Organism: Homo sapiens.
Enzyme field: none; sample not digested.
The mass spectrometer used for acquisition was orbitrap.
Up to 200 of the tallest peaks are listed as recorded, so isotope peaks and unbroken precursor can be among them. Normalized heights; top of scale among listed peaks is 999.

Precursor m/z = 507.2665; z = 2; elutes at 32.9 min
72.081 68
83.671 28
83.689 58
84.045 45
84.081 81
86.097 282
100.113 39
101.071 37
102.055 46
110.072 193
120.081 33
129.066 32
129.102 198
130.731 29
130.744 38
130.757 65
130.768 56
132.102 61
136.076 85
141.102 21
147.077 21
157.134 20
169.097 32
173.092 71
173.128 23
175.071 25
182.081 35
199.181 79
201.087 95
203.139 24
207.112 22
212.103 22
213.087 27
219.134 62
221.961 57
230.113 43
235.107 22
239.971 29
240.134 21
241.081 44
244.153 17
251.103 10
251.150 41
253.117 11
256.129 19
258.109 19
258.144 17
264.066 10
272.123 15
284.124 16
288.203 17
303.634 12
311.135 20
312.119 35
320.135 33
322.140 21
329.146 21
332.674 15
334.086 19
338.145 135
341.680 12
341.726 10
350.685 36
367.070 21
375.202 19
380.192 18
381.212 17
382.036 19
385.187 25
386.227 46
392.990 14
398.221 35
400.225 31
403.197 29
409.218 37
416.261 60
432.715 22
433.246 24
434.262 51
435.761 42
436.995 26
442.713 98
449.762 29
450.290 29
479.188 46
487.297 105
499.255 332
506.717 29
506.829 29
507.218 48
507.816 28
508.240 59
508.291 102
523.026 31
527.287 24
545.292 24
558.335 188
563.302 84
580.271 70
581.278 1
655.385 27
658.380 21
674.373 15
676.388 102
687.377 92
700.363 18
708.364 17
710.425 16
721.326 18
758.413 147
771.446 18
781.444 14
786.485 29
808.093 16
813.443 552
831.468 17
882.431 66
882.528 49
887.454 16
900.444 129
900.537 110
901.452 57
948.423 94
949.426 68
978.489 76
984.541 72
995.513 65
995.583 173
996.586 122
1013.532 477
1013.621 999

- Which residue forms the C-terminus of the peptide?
  L/I = leucine or isoleucine.

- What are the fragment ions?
  - y1, 132.102
- y2, 219.134
- y4, 434.262
- y5, 563.302
- y6, 676.388
- y7, 813.443
- b2, 201.087
- b3, 338.145
- b5, 580.271
- b6, 708.364
- b8, 882.431
- y5-H2O, 545.292
- y6-H2O, 658.380
- y7-H2O++, 398.221
- b3-H2O, 320.135
- b8-H2O++, 432.715
- a2, 173.092
- precursor, 1013.532
- internal EHL, 380.192
- internal HLEK, 508.291
- imm E-H2O, 84.045
- imm K-NH3, 84.081
- imm L/I, 86.097
- imm E, 102.055
- imm H, 110.072
- b5 isotope, 581.278

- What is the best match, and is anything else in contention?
  - AEHLEKSSL: secure, 99%
Probably mixed in: QEAEAAQRL/2 at m/z 508.26, with b2 258.109, y2 288.203, b3 329.146, y3 416.261, y4 487.297, y5 558.335, y6 687.377, y7 758.413, y8 887.454